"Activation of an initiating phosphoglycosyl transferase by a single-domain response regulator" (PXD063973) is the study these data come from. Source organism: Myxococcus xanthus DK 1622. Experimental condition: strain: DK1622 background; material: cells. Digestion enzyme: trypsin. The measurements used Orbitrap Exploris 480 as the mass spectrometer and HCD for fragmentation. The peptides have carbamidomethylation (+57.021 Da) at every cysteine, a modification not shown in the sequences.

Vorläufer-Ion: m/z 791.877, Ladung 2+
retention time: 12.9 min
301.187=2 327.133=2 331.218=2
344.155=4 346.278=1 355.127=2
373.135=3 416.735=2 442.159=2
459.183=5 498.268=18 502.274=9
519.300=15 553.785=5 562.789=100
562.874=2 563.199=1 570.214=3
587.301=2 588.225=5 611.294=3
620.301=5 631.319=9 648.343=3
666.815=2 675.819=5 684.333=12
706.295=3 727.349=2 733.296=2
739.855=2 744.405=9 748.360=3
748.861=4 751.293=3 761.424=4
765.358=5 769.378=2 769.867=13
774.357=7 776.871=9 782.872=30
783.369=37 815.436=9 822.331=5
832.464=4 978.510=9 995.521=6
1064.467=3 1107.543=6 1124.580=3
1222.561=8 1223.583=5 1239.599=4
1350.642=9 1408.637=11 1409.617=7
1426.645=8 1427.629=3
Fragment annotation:
ion	m/z
y2 +RR	331.22
y4 +ST	519.30
y5 +E	648.34
y6 +L	761.42
y7 +A	832.46
y7(2+)	416.74
y8 +Y	995.52
y8(2+)	498.27
y9 +E	1124.58
y9(2+)	562.79
y10 +D	1239.60
y10(2+)	620.30
y11(2+) +Q	684.33
y12(2+) +Q	748.36
b3 +SQQ	344.16
b4 +D	459.18
b5 +E	588.23
b6 +Y	751.29
b7 +A	822.33
b12	1408.64
y4-NH3	502.27
y5-NH3	631.32
y6-NH3	744.41
y7-NH3	815.44
y8-NH3	978.51
y9-NH3	1107.54
y9-H2O(2+)	553.79
y10-NH3	1222.56
y10-H2O(2+)	611.29
y11-NH3	1350.64
y11-NH3(2+)	675.82
y12-NH3(2+)	739.86
b3-NH3	327.13
b4-NH3	442.16
b5-H2O	570.21
prec-H2O(2+)	782.87
prec-NH3(2+)	783.37
internal QDE-H2O	355.13
internal QDE	373.14
y12(2+) iso1	748.86
Proposed peptide: SQQDEYALESTRR [0.99]
Chemical formula: C64H103N21O26
Matched intensity: 83%
Cleavages seen: 11 of 12
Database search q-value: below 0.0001
Source protein: acetyl-CoA C-acetyltransferase (MXAN_3791, Q1D5V0)
Residues: 174-186